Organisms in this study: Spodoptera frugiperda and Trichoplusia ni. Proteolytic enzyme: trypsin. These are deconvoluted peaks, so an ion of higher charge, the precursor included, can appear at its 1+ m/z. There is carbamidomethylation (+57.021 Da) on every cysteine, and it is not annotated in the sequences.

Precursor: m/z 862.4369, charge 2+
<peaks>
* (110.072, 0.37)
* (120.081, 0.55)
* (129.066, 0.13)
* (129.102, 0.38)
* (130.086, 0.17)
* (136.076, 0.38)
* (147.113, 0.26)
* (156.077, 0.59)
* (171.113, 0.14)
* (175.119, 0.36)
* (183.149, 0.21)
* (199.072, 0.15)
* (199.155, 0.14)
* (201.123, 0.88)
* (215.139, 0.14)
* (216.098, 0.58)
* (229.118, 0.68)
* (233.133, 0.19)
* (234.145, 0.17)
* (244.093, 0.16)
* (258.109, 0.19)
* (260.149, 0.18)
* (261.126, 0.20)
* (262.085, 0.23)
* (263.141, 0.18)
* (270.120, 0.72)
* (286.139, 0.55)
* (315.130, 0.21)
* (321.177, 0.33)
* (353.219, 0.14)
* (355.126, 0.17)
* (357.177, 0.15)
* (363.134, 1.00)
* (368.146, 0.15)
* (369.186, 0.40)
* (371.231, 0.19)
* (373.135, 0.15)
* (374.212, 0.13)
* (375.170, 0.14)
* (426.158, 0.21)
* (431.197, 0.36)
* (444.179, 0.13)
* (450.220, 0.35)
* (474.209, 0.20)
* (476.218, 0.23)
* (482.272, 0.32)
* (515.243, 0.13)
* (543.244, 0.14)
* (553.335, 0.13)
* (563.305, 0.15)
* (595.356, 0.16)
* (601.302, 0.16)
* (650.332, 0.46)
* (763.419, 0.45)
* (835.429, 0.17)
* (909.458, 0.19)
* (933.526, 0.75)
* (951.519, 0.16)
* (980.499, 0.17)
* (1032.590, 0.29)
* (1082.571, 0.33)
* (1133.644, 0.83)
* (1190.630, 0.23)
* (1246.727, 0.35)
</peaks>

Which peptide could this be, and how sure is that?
{"VEGADAVMVQELLVGGH": 0.99}

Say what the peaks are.
110.072 -> Imm-H; 156.077 -> y1+; 201.123 -> a2+; 229.118 -> b2+; 244.093 -> int(GAD); 258.109 -> int(EGA); 270.120 -> y3+; 286.139 -> b3+; 315.130 -> int(GADA); 357.177 -> b4+; 369.186 -> y4+; 373.135 -> int(EGAD); 482.272 -> y5+; 515.243 -> a6+; 543.244 -> b6+; 595.356 -> y6+; 835.429 -> y8-NH3+; 951.519 -> y9+; 1082.571 -> y10+